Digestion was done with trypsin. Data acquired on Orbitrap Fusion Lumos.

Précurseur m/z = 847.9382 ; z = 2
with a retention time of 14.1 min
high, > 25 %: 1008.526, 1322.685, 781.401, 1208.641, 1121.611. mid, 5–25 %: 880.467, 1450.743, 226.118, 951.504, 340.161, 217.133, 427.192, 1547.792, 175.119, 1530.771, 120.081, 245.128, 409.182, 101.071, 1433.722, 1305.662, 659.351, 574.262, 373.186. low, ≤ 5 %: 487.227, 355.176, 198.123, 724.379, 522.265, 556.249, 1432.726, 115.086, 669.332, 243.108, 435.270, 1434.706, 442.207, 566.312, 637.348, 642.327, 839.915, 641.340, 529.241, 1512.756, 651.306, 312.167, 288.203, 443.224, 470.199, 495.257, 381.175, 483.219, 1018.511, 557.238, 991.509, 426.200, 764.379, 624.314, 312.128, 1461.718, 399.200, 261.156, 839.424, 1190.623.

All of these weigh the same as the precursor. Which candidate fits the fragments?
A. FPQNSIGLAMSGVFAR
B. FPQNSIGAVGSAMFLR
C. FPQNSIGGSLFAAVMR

The answer is B. Ion matches (b and y): 12 for A, 19 for B and 12 for C.

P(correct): 0.99
Peak assignments: 101.071 Imm-Q, 120.081 Imm-F, 175.119 y1, 198.123 int PQ-CO, 217.133 a2, 226.118 int PQ, 243.108 int QN, 245.128 b2, 288.203 y2, 340.161 int PQN, 355.176 b3-H2O, 373.186 b3, 427.192 int PQNS, 435.270 y3, 443.224 int QNSI, 470.199 b4-NH3, 487.227 b4, 556.249 b5-H2O, 557.238 b5-NH3, 566.312 y4, 574.262 b5, 637.348 y5, 669.332 b6-H2O, 724.379 y6, 764.379 y7-NH3, 781.401 y7, 839.424 p-NH3^2, 880.467 y8, 951.504 y9, 991.509 y10-NH3, 1008.526 y10, 1121.611 y11, 1190.623 y12-H2O, 1208.641 y12, 1305.662 y13-NH3, 1322.685 y13, 1432.726 y14-H2O, 1433.722 y14-NH3, 1450.743 y14, 1530.771 y15-NH3, 1547.792 y15